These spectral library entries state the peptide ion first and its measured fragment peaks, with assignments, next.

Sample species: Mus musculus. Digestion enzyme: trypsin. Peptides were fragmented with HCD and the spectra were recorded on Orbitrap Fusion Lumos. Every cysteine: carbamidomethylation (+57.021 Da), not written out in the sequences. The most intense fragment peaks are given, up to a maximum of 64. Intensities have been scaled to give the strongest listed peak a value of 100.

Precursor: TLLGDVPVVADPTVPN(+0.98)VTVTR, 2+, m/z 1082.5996
142.890 6
169.475 8
171.904 6
173.492 54
175.119 9 y_1+
187.143 19 a_2+
197.129 19 b_2-H2O+
207.646 9
215.138 18 b_2+
283.734 8
286.139 23 internal-LGD
296.197 16 internal-VPV
369.176 12 internal-GDVP
399.227 15 internal-LLGD
454.263 13
468.245 17
476.284 15 y_4+
482.260 64 b_5-H2O+
486.257 13
500.269 22 b_5+
536.306 12
571.350 18 a_6+
575.352 29 y_5+
581.328 30 b_6-H2O+
599.342 23 b_6+
600.336 10
783.441 26 y_15++
783.932 11
786.443 30
787.432 79 y_7+
795.458 11 b_8+
1084.609 100 y_10+
1198.638 17
1199.629 21 y_11+
1200.649 11
1269.712 10
1270.660 33 y_12+
1369.724 13 y_13+
1564.872 19
1565.856 61 y_15+
ID confidence: confident, 98%